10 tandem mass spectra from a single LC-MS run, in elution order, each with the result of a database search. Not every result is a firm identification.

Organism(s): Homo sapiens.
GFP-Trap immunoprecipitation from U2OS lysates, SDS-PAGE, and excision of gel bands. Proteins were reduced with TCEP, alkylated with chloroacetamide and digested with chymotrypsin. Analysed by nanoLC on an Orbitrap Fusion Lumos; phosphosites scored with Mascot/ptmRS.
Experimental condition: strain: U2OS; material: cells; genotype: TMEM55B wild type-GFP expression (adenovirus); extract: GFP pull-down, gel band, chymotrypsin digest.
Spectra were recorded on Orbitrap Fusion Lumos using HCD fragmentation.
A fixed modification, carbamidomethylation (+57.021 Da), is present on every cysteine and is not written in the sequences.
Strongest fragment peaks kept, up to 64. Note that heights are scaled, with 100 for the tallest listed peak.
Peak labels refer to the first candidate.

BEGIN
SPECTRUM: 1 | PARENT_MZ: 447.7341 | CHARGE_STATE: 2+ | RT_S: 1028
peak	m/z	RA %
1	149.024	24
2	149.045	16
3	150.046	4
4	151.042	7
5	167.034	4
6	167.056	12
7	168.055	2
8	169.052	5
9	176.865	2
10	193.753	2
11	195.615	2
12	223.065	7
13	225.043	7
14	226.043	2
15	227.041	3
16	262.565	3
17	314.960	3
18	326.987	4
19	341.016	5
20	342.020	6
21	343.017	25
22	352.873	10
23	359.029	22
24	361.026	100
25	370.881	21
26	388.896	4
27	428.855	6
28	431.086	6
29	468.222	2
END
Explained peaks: none made
Leading candidate: no reliable match

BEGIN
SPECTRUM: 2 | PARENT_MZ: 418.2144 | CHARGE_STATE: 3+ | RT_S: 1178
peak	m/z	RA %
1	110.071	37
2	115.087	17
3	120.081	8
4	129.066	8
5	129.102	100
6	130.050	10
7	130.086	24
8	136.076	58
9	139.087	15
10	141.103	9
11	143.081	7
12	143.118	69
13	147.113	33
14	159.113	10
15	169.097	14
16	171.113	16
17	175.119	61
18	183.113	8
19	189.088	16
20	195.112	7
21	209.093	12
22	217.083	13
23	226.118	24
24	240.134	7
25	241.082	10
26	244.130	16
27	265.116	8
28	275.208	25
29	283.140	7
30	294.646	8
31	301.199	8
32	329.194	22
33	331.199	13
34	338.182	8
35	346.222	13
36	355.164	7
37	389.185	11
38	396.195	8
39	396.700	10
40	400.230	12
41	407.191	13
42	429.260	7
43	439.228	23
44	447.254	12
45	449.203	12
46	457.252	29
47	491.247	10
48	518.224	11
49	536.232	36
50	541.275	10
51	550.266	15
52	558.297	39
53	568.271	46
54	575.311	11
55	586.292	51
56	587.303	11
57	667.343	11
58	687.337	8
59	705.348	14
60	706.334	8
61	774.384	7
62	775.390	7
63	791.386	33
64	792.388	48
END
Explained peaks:
  175.12 y1
  338.18 y2
  439.23 y3
  568.27 y4
  667.34 y5
  329.19 b3
  457.25 b4
  586.29 b5
  550.27 y4-H2O
  301.20 a3
  429.26 a4
  558.30 a5
  136.08 immonium Y
Leading candidate: RTAQEVETYR - very high
Explained intensity: 30%
Order taken from the database: R1-A3
Likely also present: DKYEPAAVSEQGDKK, charge 4, m/z 416.96; its peaks: y1 147.11, b2 244.13, y2 275.21, b3 407.19, y4 447.25, b4 536.23, y5 575.31, y7 791.39

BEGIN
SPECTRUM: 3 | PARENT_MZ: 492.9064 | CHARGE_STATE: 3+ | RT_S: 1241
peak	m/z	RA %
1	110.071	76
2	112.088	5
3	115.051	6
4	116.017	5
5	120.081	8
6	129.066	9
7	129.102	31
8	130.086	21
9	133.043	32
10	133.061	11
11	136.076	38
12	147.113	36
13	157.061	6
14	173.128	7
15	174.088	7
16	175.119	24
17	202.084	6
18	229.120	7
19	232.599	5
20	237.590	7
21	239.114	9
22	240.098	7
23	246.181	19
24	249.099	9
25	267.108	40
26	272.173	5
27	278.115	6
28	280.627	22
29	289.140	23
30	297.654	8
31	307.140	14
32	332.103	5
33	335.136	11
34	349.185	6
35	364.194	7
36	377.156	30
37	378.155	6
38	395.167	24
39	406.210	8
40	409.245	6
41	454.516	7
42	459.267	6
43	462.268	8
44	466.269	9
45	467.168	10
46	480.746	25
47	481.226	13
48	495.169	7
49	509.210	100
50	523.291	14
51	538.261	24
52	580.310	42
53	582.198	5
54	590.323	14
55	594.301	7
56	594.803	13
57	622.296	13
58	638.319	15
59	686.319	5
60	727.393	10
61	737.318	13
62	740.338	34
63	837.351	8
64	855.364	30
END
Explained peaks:
  175.12 y1
  480.75 y9²⁺
  538.26 y10²⁺
  594.80 y11²⁺
  638.32 y12²⁺
  202.08 b2
  174.09 a2
  112.09 immonium R-NH3
Leading candidate: NSSIDSGEAEVGRR - high
Explained intensity: 11%
Order taken from the database: N1-S2, S6-R13
Likely also present: HEQNIDCGGGYVK, charge 3, m/z 492.89; its peaks: y1 147.11, y2 246.18, b2 267.11, b3 395.17, y3 409.25, y4 466.27, b4 509.21, y5 523.29, y6 580.31, b5 622.30, b6 737.32, y7 740.34, y8 855.36

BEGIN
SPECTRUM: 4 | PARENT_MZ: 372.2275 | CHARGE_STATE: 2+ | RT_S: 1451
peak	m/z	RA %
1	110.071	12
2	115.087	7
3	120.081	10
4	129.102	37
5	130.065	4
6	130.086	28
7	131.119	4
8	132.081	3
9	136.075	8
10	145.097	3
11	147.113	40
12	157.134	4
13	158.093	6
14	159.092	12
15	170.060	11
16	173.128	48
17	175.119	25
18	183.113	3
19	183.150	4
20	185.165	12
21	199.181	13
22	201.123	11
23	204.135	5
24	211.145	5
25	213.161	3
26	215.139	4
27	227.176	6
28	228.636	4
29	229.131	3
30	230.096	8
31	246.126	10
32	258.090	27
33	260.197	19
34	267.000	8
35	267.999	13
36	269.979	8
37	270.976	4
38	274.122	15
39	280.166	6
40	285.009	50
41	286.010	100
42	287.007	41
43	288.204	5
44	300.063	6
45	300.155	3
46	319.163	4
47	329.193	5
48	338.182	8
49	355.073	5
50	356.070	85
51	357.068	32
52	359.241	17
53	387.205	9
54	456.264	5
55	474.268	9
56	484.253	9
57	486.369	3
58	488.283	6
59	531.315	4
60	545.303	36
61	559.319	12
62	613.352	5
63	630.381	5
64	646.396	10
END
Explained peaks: none made
Leading candidate: unidentified

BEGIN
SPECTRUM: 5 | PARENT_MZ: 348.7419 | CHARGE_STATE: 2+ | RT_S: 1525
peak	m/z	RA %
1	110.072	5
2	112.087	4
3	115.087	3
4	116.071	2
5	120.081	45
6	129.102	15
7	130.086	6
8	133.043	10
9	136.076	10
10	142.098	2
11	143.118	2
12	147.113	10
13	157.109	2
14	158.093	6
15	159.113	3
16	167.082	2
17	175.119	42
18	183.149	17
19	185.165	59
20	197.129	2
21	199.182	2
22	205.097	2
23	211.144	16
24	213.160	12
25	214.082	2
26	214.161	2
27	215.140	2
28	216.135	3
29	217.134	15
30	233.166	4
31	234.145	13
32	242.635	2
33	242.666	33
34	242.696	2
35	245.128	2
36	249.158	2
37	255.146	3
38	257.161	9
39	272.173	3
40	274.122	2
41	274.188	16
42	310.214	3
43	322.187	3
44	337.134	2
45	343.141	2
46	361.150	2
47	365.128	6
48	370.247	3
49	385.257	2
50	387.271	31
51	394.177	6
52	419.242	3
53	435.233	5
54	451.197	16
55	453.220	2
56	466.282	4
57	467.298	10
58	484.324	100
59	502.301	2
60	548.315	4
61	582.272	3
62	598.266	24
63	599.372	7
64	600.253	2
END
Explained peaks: none made
Leading candidate: no confident match

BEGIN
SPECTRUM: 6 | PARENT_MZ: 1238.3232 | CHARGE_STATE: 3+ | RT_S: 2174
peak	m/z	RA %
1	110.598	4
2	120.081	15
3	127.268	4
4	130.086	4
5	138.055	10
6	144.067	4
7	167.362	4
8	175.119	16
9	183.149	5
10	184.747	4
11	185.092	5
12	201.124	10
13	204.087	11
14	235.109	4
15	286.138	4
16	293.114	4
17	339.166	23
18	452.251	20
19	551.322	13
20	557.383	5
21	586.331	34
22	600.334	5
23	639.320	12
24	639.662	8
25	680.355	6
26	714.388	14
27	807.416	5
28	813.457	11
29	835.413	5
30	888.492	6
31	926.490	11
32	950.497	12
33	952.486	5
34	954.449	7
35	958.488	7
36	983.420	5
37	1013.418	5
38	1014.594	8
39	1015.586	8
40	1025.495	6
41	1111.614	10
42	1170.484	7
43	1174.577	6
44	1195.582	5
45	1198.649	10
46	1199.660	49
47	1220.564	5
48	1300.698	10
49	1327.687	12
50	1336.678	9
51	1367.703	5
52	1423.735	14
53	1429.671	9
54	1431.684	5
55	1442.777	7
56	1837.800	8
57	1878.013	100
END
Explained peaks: none made
Leading candidate: none found

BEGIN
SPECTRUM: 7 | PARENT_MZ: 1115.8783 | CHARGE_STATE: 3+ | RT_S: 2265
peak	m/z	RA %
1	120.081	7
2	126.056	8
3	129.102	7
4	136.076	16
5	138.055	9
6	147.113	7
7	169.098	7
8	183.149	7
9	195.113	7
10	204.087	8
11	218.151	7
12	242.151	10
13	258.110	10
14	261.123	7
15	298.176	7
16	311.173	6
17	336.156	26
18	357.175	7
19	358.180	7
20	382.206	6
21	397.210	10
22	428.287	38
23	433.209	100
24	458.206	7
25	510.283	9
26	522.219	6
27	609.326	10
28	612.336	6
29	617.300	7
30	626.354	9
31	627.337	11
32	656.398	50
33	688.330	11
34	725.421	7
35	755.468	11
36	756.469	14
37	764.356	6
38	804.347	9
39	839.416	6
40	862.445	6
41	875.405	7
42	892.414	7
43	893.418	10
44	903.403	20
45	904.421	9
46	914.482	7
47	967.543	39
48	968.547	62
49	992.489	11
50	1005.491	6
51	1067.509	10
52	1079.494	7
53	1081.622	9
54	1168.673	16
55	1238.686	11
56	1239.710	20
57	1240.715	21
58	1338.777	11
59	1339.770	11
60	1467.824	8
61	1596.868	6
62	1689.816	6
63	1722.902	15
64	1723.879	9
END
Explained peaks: none made
Leading candidate: not identified

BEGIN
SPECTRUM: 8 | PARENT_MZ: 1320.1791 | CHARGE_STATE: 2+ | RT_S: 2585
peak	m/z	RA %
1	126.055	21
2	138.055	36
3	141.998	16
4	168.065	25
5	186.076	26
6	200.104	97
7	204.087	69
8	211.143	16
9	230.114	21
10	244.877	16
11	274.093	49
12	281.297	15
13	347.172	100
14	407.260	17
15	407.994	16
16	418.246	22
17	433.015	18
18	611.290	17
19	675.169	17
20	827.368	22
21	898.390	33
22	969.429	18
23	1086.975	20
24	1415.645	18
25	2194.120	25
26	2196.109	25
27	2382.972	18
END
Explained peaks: none made
Leading candidate: unassigned

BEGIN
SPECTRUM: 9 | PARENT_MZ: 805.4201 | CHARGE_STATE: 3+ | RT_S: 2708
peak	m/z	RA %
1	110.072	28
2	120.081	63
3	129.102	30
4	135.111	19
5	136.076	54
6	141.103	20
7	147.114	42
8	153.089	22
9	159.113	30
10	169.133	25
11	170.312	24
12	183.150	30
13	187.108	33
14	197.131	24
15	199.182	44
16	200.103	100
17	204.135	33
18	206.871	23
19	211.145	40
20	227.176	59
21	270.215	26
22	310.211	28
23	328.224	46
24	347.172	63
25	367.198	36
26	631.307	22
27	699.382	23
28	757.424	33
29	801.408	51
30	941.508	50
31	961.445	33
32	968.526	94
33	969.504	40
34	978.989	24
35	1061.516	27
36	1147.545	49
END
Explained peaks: none made
Leading candidate: no peptide assigned

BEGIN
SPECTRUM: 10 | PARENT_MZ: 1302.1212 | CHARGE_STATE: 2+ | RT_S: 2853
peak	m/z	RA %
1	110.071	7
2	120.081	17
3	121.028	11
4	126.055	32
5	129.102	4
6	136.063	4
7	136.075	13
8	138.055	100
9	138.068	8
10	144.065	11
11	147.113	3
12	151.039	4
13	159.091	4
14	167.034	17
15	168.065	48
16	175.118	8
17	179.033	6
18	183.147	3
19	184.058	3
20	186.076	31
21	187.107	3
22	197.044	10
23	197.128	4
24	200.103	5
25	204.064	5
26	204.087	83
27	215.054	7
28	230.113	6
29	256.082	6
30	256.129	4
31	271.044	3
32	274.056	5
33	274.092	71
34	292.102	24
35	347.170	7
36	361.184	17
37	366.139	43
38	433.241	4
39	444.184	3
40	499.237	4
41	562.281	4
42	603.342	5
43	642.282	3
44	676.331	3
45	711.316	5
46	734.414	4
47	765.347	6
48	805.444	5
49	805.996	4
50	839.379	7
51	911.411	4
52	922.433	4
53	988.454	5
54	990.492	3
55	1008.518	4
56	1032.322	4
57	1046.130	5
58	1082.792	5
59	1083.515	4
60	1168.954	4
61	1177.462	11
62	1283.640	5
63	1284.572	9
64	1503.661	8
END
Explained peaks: none made
Leading candidate: no reliable match